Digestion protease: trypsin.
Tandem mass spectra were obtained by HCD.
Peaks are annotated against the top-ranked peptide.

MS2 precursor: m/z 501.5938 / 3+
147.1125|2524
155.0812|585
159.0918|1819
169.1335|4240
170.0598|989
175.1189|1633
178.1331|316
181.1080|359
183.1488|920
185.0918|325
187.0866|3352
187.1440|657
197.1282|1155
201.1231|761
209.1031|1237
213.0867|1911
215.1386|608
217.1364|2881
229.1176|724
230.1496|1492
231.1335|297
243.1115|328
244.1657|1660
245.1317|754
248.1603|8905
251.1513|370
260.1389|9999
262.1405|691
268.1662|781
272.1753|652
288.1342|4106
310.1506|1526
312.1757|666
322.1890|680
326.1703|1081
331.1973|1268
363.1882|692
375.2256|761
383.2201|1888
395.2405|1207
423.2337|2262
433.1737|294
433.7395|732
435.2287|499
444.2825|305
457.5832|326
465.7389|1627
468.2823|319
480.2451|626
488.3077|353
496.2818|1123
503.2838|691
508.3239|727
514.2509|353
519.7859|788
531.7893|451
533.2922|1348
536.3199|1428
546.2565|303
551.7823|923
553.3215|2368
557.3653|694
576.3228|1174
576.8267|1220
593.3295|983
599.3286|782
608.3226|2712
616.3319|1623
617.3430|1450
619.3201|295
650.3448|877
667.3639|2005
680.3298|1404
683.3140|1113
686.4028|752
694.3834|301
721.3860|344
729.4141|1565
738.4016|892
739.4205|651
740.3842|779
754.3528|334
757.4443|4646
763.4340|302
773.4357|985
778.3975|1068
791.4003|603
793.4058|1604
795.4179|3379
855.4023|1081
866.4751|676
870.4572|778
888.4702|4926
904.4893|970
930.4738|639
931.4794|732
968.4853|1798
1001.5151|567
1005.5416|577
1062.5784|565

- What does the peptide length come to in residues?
  13 residues in total.

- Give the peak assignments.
  147.11 → y1
159.09 → Imm-W
230.15 → y2-H2O
231.13 → y2-NH3
248.16 → y2
260.14 → a2
288.13 → b2
310.15 → TAH internal
322.19 → AHI internal
363.19 → y3
423.23 → LTAH internal
433.17 → M[Oxidation]GID internal
433.74 → y8-CH4SO²⁺
465.74 → y8²⁺
514.25 → b9²⁺
519.79 → y10-CH4SO²⁺
533.29 → y5
551.78 → y10²⁺
576.32 → y11-CH4SO²⁺
576.83 → y11-CH4SO²⁺ 13C
608.32 → y11²⁺
616.33 → y6-CH4SO
680.33 → y6
729.41 → y7-CH4SO
793.41 → y7
866.48 → y8-CH4SO
930.47 → y8
931.48 → y8 13C
1001.52 → y9

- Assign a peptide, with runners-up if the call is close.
  TWLTAHIM[Oxidation]GIDTK
Chance of being right: 99%
Next best: none found
Likely interfering peptide: LPDLGPIGANGLAHR (3+), giving y1 175.12, y2 312.18, b3 326.17, y5 553.32, b6 593.33, y6 667.36, y7 738.40, b8 763.43, y8 795.42, b11 1005.54, y11 1062.58